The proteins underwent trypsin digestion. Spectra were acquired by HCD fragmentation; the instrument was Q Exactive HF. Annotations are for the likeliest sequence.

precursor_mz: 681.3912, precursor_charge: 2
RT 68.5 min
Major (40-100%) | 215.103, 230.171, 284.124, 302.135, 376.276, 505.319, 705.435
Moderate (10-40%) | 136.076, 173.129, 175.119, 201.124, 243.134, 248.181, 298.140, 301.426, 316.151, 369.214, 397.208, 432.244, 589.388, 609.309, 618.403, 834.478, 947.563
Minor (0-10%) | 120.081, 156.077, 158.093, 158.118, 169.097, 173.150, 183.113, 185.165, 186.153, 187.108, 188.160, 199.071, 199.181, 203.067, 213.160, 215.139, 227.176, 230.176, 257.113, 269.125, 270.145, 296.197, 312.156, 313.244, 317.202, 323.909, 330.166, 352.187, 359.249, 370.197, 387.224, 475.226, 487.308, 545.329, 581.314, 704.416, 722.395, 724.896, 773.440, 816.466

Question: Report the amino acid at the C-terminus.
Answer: That is lysine (K).

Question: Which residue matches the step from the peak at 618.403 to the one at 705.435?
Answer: Taking the difference yields 87.032, in agreement with serine (S), residue mass 87.032.

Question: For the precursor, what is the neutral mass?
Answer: 1360.768 Da, obtained as 2 × (m/z − 1.00728).

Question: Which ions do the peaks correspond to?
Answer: y1 (376.276), y2 (505.319), y3 (618.403), y4 (705.435), y5 (834.478), y6 (947.563), b2 (215.103), b3 (302.135), y1-17 (359.249), y2-18 (487.308), y5-18 (816.466), b3-18 (284.124), b4-18 (397.208), a2 (187.108), int. SL-28 (173.129), int. SL-18 (183.113), int. LL-28 (199.181), int. SL (201.124), int. DS (203.067), int. LE-28 (215.139), int. LL (227.176), int. LE (243.134), int. DSL-18 (298.140), int. LES-18 (312.156), int. DSL (316.151), int. LES (330.166), tag ion (230.171)

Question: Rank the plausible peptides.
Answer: VDSLLESLEK[TMT6plex] (99%)

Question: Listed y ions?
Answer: y1, y2, y3, y4, y5 and y6.